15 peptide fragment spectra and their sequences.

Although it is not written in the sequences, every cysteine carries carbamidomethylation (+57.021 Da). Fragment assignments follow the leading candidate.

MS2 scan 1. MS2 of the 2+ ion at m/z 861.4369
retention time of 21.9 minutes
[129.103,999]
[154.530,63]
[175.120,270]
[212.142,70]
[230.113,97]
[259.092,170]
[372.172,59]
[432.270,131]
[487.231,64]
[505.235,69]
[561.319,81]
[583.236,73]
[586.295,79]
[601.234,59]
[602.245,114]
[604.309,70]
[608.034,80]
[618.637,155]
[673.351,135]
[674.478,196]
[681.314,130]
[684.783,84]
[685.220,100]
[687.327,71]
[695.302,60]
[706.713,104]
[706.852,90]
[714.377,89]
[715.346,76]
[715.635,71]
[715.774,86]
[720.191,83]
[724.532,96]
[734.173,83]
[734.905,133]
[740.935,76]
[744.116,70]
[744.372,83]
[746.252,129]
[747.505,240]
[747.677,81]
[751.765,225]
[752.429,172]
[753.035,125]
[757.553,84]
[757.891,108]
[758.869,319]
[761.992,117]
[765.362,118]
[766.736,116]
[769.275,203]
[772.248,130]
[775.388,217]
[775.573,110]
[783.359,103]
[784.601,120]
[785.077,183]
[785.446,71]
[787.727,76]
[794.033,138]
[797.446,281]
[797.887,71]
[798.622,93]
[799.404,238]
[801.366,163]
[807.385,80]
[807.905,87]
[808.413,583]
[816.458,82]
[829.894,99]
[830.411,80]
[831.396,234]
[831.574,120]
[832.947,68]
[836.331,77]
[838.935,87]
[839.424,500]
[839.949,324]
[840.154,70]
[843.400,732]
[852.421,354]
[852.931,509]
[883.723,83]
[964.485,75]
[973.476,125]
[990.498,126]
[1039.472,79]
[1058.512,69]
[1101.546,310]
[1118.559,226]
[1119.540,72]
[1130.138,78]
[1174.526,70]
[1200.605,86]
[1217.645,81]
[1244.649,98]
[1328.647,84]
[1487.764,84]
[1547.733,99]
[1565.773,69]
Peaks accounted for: y1 (175.120) | y3 (432.270) | y4 (561.319) | y9 (990.498) | y11 (1118.559) | y12 (1217.645) | y14^2+ (673.351) | y16^2+ (775.388) | b3 (230.113) | b6 (505.235) | b7 (604.309) | b17 (1547.733) | y6-NH3 (744.372) | y9-NH3 (973.476) | y11-NH3 (1101.546) | y12-NH3 (1200.605) | y14-NH3 (1328.647) | b6-H2O (487.231) | b7-H2O (586.295) | b17-H2O^2+ (765.362) | precursor-H2O^2+ (852.421) | precursor-NH3^2+ (852.931)
Ranked matches:
* TAGFGAVGAGATAEETRR (confidence 99%)

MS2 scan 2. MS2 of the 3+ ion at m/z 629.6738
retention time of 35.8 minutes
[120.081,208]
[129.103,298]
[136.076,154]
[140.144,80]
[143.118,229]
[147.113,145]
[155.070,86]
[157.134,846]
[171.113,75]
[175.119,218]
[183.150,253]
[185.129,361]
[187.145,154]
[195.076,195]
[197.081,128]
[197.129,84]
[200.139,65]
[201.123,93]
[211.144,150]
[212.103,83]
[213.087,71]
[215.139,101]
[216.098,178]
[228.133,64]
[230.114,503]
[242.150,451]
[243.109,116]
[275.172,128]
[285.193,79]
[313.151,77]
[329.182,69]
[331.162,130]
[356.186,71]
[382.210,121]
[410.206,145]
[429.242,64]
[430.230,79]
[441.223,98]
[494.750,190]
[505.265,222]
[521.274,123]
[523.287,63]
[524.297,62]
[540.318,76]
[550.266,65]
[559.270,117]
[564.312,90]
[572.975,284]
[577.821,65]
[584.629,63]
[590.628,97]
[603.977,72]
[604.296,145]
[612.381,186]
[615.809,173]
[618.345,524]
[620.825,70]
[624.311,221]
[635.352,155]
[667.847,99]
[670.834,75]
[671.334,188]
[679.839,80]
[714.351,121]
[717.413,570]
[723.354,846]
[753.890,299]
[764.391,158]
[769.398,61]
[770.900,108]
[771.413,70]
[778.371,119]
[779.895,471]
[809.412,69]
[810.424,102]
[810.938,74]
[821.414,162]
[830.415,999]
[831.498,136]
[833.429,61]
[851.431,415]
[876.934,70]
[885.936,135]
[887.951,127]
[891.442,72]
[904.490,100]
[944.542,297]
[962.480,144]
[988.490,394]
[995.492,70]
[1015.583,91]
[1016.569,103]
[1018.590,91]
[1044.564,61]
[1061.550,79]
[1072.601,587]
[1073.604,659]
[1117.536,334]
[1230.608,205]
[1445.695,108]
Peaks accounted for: y1 (175.119) | y3 (441.223) | y6 (778.371) | y7 (891.442) | y8 (962.480) | y9 (1061.550) | y12^2+ (667.847) | y14^2+ (753.890) | y15^2+ (810.424) | y16^3+ (572.975) | b2 (171.113) | a2 (143.118)
Ranked matches:
* GIPIATTTAVALAEHHER (confidence 90%)

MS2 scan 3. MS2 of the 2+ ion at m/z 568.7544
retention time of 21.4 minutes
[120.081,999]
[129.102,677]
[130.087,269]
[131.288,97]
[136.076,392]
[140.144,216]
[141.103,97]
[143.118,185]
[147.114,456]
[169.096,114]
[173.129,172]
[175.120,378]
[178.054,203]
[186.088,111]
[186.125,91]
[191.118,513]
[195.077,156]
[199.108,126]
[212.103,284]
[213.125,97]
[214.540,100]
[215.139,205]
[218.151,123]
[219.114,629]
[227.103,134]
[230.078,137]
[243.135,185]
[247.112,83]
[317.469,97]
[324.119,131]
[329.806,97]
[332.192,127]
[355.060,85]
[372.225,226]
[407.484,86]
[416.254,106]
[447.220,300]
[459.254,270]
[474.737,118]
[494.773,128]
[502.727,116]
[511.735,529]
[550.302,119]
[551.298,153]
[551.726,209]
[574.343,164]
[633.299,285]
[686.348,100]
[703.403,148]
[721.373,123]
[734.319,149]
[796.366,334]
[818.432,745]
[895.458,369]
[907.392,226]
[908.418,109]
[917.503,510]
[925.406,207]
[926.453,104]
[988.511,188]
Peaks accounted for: y1 (147.114) | y2 (218.151) | y3 (332.192) | y4 (447.220) | y5 (633.299) | y6 (796.366) | y7 (925.406) | y8^2+ (511.735) | b2 (212.103) | y1-H2O (129.102) | y1-NH3 (130.087) | y7-H2O (907.392) | y8-H2O^2+ (502.727) | b2-NH3 (195.077) | b3-NH3 (324.119) | imm Y (136.076)
Ranked matches:
* NPEYWDNAK (confidence 99%)

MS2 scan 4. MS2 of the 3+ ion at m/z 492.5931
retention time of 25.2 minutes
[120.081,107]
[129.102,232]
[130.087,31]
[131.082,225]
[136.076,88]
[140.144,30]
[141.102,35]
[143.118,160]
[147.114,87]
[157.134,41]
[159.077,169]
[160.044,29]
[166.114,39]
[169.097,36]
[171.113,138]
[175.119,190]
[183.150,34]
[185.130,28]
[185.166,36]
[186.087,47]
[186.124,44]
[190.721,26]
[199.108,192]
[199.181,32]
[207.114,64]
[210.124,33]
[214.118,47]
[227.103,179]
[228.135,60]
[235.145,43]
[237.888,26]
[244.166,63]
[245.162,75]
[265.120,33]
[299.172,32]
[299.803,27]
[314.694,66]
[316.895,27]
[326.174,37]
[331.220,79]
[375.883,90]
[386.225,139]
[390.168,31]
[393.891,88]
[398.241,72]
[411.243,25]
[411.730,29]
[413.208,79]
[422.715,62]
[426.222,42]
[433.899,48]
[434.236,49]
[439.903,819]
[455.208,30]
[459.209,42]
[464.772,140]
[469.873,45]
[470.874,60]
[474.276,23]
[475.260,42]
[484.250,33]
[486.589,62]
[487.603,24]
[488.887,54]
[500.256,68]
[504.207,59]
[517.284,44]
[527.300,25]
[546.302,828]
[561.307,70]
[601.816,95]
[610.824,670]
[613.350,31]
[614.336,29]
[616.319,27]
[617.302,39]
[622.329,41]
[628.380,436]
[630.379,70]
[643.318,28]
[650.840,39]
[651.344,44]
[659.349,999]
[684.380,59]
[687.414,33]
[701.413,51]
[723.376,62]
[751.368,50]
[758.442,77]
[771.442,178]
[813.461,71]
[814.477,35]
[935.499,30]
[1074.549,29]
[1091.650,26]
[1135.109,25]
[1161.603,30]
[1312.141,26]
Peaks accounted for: y1 (175.119) | y2 (331.220) | y2^2+ (166.114) | y4 (517.284) | y6 (701.413) | y8^2+ (464.772) | y9^2+ (546.302) | y10^2+ (610.824) | y11^2+ (659.349) | y11^3+ (439.903) | b2 (159.077) | y4-NH3 (500.256) | y5-NH3 (613.350) | y6-NH3 (684.380) | y10-H2O^2+ (601.816) | y11-NH3^2+ (650.840) | a2 (131.082) | a3 (228.135) | precursor-H2O^3+ (486.589) | LG-CO internal (143.118) | IA-CO internal (157.134) | LG internal (171.113) | IA internal (185.130) | TP internal (199.108) | PE internal (227.103) | NIA internal (299.172) | PEY internal (390.168) | PEYN internal (504.207) | imm Y (136.076) | y11-NH3^2+ iso1 (651.344)
Ranked matches:
* GTPEYNIALGERR (confidence 99%)

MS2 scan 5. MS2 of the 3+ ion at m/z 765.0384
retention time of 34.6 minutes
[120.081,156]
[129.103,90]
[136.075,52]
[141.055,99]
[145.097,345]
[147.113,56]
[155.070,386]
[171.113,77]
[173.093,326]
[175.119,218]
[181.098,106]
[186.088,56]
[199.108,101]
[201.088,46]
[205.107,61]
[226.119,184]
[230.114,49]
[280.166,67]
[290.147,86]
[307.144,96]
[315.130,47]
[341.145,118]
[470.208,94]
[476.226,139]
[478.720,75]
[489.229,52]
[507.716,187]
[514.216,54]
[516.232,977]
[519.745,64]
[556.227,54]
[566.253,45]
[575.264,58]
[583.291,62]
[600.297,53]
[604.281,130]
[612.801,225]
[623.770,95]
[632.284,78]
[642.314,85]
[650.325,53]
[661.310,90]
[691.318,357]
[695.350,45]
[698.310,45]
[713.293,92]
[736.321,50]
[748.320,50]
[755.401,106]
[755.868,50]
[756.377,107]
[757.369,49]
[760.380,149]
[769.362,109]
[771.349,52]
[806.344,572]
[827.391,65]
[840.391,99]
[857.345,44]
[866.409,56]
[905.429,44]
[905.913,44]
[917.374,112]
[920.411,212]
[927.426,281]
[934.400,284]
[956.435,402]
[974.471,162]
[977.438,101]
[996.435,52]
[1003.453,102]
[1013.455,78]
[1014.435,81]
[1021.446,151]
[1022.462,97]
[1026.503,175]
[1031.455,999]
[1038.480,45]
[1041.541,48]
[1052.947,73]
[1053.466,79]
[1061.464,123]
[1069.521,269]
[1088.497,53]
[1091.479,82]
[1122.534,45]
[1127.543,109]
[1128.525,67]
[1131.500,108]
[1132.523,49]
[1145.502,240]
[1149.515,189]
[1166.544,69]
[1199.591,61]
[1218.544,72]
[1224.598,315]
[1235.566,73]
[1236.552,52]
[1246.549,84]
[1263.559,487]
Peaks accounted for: y1 (147.113) | y2 (307.144) | y3 (470.208) | y4 (583.291) | y6 (769.362) | y7 (840.391) | y8 (927.426) | y9 (1026.503) | y10 (1127.543) | y11 (1224.598) | y11^2+ (612.801) | b2 (186.088) | b3 (315.130) | b8 (827.391) | b9 (956.435) | b9^2+ (478.720) | b10 (1069.521) | y1-H2O (129.103) | y14-H2O^2+ (760.380) | SAA internal (230.114) | PTDAE internal (514.216) | imm Y (136.075)
Ranked matches:
* NAEKPTDAEIPTVSAADIYCK (confidence 99%)

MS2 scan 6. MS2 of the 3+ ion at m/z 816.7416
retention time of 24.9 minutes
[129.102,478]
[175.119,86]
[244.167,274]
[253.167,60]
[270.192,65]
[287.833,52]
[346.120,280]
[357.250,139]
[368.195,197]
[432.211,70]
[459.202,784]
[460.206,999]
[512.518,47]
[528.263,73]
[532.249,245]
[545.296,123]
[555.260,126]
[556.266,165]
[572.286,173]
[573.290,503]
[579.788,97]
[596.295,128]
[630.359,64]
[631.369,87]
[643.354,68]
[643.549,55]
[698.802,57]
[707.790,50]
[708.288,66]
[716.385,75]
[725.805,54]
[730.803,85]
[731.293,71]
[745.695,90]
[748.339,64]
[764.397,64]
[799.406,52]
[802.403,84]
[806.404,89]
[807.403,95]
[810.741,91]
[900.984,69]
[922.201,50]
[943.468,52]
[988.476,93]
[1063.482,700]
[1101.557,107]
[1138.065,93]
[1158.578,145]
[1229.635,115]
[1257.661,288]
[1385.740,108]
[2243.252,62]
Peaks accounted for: y1 (175.119) | y7 (806.404) | y9 (1063.482) | y9^2+ (532.249) | y10^2+ (596.295) | b2 (270.192) | b5 (643.354) | b8 (988.476) | b9 (1101.557) | b10 (1158.578) | b10^2+ (579.788) | b11 (1257.661) | b12 (1385.740) | y5-NH3 (573.290) | b2-NH3 (253.167) | precursor-H2O^3+ (810.741) | QCG internal (346.120) | QCGI internal (459.202)
Ranked matches:
* IRFPEQCGIGVKPCSEEGTKR (confidence 90%)

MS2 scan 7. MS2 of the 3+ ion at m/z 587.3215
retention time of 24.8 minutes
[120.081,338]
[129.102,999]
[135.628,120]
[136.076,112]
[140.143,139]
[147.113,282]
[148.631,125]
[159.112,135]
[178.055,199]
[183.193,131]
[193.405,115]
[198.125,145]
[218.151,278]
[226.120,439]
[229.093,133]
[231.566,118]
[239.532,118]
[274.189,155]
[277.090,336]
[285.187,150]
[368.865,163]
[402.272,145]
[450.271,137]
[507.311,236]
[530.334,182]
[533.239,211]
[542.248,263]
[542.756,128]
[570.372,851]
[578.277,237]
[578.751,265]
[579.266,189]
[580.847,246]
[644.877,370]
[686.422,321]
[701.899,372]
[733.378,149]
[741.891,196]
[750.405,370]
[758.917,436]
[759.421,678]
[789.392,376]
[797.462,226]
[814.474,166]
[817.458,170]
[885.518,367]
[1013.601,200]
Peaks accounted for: y1 (147.113) | y2 (218.151) | y4 (402.272) | y5 (530.334) | y7 (686.422) | y8 (814.474) | y9 (885.518) | y10 (1013.601) | y10^2+ (507.311) | y11^2+ (580.847) | y13^2+ (644.877) | y14^2+ (701.899) | y15^2+ (758.917) | y1-H2O (129.102) | y8-NH3 (797.462) | y15-NH3^2+ (750.405) | b3-H2O (226.120) | NN internal (229.093) | imm F (120.081) | y15^2+ iso1 (759.421)
Ranked matches:
* GSVNNGAFKAQGVQLAAK (confidence 99%)

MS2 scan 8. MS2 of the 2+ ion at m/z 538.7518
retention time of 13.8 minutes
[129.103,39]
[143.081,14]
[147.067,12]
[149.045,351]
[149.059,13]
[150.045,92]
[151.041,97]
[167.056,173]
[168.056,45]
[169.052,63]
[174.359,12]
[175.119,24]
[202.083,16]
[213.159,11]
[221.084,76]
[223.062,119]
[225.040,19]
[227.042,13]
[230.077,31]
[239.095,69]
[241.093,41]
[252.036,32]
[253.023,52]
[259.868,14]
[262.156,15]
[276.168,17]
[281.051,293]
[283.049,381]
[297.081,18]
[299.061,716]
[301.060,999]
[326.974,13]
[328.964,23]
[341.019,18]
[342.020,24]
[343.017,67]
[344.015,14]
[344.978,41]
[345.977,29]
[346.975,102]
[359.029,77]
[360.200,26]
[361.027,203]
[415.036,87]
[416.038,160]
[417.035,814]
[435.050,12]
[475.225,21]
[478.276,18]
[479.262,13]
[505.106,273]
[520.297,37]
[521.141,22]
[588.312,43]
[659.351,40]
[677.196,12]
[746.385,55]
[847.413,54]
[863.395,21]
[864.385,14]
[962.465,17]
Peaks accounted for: y1 (175.119) | y3 (360.200) | y4 (475.225) | y5 (588.312) | y6 (659.351) | y7 (746.385) | y9 (962.465) | b2 (230.077) | a2 (202.083)
Ranked matches:
* NDTSALDGQR (confidence 90%)

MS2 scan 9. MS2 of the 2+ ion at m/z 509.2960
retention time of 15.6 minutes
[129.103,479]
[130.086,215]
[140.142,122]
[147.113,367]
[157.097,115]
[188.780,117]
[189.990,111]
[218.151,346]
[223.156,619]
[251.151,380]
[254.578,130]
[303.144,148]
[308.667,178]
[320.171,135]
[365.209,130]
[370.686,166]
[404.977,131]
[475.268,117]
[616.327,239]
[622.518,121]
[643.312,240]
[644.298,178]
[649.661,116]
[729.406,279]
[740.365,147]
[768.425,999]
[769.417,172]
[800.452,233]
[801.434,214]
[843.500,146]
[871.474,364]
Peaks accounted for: y1 (147.113) | y2 (218.151) | b2 (320.171) | b5 (616.327) | b5^2+ (308.667) | b6 (729.406) | b6^2+ (365.209) | b7 (800.452) | b8 (871.474) | y1-H2O (129.103) | y1-NH3 (130.086) | b2-NH3 (303.144)
Ranked matches:
* YRPAQLAAK (confidence 98%)

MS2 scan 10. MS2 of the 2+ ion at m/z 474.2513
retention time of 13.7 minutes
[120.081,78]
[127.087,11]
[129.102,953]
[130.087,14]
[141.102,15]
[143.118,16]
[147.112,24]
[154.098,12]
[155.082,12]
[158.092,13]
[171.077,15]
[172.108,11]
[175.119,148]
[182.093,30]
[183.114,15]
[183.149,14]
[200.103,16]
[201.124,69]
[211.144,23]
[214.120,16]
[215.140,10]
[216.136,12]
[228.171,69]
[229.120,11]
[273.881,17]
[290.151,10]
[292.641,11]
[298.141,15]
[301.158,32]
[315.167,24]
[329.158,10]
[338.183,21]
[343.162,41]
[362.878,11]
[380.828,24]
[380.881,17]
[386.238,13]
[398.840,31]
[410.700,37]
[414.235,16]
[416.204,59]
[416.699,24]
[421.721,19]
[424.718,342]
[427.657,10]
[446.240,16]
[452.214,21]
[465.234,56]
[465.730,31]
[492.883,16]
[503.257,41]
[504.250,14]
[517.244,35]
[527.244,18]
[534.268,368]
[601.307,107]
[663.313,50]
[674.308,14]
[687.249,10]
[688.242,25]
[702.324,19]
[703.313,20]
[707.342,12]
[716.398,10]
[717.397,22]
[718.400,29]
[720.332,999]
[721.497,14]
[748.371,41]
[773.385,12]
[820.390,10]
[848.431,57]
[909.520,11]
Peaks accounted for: y1 (175.119) | y4 (534.268) | y5 (663.313) | y6 (720.332) | y7 (848.431) | y7^2+ (424.718) | b2 (228.171) | b4 (414.235) | b7 (773.385) | y1-NH3 (158.092) | y4-NH3 (517.244) | y6-H2O (702.324) | y6-NH3 (703.313) | y7-NH3^2+ (416.204) | b2-NH3 (211.144) | a4 (386.238) | KGE internal (315.167) | imm F (120.081)
Ranked matches:
* VKGEPFDR (confidence 99%)

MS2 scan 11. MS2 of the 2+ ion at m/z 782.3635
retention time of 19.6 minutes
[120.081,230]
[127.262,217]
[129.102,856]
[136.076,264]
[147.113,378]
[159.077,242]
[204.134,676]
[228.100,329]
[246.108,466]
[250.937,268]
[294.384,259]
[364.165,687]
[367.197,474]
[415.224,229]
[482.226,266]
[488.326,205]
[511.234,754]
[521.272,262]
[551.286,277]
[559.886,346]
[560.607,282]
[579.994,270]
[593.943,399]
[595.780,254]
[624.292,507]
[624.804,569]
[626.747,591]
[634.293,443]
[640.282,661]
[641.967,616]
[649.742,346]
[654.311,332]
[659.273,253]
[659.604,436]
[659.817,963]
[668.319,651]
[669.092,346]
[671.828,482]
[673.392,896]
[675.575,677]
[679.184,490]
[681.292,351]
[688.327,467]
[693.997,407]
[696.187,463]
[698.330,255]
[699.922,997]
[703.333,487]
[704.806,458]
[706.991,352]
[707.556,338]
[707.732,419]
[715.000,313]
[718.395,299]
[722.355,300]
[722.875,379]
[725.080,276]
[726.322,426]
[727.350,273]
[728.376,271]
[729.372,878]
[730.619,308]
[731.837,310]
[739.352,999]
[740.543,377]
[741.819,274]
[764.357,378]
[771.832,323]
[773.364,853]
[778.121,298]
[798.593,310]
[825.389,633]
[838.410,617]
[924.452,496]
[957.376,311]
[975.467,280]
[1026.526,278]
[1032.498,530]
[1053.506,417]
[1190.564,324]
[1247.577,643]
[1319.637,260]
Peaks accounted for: y1 (147.113) | y2 (204.134) | y3 (364.165) | y4 (511.234) | y5 (640.282) | y6 (739.352) | y7 (838.410) | y8 (975.467) | y9 (1032.498) | y11 (1190.564) | y11^2+ (595.780) | y12 (1247.577) | y12^2+ (624.292) | y13^2+ (659.817) | y14^2+ (703.333) | y15^2+ (731.837) | b2 (159.077) | b3 (246.108) | b9 (726.322) | b10 (825.389) | b11 (924.452) | b12 (1053.506) | y1-H2O (129.102) | b3-H2O (228.100) | precursor-H2O^2+ (773.364) | imm F (120.081)
Ranked matches:
* TGSAGGTGHVVEFCGK (confidence 99%)

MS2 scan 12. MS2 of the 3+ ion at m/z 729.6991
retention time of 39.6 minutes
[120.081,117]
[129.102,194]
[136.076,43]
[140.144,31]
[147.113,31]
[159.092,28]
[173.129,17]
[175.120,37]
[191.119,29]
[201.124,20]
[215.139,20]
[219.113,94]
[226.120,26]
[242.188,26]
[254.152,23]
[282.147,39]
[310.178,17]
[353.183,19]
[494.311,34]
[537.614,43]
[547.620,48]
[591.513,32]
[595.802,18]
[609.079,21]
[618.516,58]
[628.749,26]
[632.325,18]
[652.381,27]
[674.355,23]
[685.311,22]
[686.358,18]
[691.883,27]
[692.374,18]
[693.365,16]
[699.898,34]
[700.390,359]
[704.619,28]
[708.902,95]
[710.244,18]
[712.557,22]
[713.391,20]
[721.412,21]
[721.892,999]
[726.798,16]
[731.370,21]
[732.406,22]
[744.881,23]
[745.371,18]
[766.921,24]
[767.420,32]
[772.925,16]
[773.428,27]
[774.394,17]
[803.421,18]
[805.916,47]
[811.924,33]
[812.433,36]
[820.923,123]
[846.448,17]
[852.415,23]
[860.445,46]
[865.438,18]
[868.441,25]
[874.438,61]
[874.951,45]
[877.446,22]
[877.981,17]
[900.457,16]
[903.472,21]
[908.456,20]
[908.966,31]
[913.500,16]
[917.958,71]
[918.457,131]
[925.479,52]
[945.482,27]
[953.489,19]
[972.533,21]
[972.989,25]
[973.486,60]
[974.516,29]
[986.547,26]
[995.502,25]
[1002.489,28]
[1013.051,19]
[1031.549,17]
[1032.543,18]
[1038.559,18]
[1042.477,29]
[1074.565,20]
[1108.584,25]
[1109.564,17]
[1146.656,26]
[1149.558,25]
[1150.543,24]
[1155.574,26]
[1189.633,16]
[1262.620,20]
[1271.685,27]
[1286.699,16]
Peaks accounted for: y1 (147.113) | y4 (494.311) | y6 (652.381) | y9 (925.479) | y10 (1038.559) | y16^2+ (874.438) | y17^2+ (917.958) | y18^2+ (953.489) | b3 (282.147) | b4 (353.183) | b12 (1262.620) | y1-H2O (129.102) | y2-H2O (242.188) | y9-NH3 (908.456) | y16-H2O^2+ (865.438) | y17-H2O^2+ (908.966) | a3 (254.152) | imm F (120.081) | y17^2+ iso1 (918.457)
Ranked matches:
* (pyro)-QAVASGSDRFFLGTDSAPHLK (confidence 90%)

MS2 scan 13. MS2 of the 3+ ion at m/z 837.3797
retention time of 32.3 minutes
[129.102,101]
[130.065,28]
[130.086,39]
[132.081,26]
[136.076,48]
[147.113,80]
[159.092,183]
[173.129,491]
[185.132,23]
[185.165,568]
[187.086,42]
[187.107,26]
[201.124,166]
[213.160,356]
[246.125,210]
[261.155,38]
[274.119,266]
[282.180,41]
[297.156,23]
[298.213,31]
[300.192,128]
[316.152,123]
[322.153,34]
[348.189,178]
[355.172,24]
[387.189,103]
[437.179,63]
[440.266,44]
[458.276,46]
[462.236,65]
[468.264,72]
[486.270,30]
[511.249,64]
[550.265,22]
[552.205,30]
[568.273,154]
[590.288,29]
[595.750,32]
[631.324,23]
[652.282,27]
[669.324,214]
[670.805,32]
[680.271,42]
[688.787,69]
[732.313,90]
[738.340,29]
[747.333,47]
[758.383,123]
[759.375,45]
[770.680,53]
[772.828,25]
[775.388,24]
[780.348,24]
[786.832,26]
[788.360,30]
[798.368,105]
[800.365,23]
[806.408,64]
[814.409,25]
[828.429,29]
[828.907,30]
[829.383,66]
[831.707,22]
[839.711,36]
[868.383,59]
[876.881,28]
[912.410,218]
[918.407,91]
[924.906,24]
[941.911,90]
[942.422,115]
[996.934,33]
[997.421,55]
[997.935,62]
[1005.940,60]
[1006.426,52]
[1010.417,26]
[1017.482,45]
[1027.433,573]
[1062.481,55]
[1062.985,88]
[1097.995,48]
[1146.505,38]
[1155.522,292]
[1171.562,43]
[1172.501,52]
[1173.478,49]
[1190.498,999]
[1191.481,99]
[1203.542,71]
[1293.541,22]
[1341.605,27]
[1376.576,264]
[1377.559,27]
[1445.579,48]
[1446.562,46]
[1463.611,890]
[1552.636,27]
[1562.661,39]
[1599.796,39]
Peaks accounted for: y1 (147.113) | y3 (462.236) | y4 (590.288) | y6 (758.383) | y7 (918.407) | y8 (1017.482) | y9 (1146.505) | y10 (1203.542) | y11^2+ (670.805) | y14^2+ (868.383) | y15^2+ (941.911) | y16^2+ (1005.940) | y17^2+ (1062.481) | y18^2+ (1097.995) | y19^2+ (1155.522) | y19^3+ (770.680) | b2 (201.124) | b3 (316.152) | b4 (387.189) | b7 (775.388) | b13^2+ (747.333) | b15^2+ (876.881) | y1-H2O (129.102) | y1-NH3 (130.086) | y16-H2O^2+ (996.934) | y16-NH3^2+ (997.421) | b13-H2O^2+ (738.340) | b14-NH3^2+ (788.360) | a2 (173.129) | precursor-NH3^3+ (831.707) | PAQ internal (297.156) | imm W (159.092) | y17^2+ iso1 (1062.985)
Ranked matches:
* TVDALQFHEEHGEVCPAQWEK (confidence 90%)

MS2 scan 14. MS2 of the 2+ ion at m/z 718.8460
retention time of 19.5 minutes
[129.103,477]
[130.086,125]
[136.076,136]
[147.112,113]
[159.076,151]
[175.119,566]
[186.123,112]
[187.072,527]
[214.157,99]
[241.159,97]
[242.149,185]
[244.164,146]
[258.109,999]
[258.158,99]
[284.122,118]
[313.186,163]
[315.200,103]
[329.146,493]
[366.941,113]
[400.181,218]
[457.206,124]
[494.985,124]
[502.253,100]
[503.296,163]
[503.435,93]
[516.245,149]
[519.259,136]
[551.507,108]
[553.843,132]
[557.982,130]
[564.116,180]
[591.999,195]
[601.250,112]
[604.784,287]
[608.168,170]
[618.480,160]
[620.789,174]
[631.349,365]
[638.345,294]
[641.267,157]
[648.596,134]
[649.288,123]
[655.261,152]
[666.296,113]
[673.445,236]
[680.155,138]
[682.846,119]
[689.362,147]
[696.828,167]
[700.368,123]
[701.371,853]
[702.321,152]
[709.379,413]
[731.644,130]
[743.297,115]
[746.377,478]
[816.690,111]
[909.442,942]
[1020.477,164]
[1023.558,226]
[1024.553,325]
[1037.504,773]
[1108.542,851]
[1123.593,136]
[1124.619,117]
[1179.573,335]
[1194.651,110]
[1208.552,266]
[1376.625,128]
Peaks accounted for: y1 (175.119) | y5 (503.296) | y6 (631.349) | y7 (746.377) | y8 (909.442) | y9 (1037.504) | y9^2+ (519.259) | y10 (1108.542) | y11 (1179.573) | b2 (187.072) | b3 (258.109) | b4 (329.146) | b5 (400.181) | y9-NH3 (1020.477) | a2 (159.076) | imm Y (136.076)
Ranked matches:
* DAAAAQYDQGASLR (confidence 99%)

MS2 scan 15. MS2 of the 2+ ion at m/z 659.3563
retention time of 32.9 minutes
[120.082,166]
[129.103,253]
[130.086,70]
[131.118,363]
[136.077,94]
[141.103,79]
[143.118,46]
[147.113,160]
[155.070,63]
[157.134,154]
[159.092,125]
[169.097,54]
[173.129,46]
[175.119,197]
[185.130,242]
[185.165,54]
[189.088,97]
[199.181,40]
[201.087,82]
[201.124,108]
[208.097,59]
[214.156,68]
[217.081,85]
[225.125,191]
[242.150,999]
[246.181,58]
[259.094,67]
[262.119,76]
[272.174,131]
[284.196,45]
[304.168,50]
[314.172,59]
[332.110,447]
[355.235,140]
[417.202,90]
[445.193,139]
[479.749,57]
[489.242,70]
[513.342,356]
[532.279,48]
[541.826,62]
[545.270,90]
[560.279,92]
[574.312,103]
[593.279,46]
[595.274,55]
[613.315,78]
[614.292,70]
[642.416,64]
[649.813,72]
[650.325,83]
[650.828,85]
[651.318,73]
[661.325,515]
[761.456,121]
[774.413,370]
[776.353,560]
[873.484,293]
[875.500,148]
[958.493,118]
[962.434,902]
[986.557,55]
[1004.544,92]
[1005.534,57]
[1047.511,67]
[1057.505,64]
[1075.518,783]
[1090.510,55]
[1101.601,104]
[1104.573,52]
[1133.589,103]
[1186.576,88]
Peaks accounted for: y1 (147.113) | y2 (246.181) | y5 (513.342) | y7 (761.456) | y8 (875.500) | y9 (1004.544) | y10 (1133.589) | b2 (185.130) | b3 (314.172) | y1-H2O (129.103) | y1-NH3 (130.086) | a2 (157.134) | imm F (120.082)
Ranked matches:
* LAEENTFPAVVK (confidence 99%)

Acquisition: The enzyme used for digestion was trypsin. Spectra from LTQ Orbitrap Elite, fragmentation method HCD.